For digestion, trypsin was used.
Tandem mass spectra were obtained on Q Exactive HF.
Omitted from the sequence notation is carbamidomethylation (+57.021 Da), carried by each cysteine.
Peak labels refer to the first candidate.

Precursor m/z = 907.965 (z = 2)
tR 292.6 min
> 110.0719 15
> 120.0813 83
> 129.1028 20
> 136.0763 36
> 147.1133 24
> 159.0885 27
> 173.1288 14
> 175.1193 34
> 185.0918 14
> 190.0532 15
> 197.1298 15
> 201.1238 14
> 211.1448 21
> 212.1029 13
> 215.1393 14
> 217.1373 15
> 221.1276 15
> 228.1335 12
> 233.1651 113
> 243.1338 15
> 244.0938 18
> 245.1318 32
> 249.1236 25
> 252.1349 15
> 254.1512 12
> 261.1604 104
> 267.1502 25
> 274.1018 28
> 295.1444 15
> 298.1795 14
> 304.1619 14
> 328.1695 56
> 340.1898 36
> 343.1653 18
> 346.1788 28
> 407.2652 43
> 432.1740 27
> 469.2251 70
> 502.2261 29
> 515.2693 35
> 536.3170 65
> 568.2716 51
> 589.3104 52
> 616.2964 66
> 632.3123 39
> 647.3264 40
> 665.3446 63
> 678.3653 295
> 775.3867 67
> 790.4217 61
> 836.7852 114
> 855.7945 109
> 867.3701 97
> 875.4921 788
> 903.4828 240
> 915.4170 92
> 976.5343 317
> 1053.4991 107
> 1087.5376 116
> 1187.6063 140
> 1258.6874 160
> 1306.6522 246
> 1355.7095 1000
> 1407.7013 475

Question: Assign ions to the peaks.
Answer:
147.1133: y1
407.2652: y3
665.3446: y5
875.4921: y7
976.5343: y8
1306.6522: y11
1407.7013: y12
261.1604: b2
129.1028: y1-18
233.1651: a2
340.1898: PLE internal
432.1740: TSNE internal
616.2964: PLEEF internal
120.0813: immonium F

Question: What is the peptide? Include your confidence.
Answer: IFFTSNETPLEEFLK [high, 99%]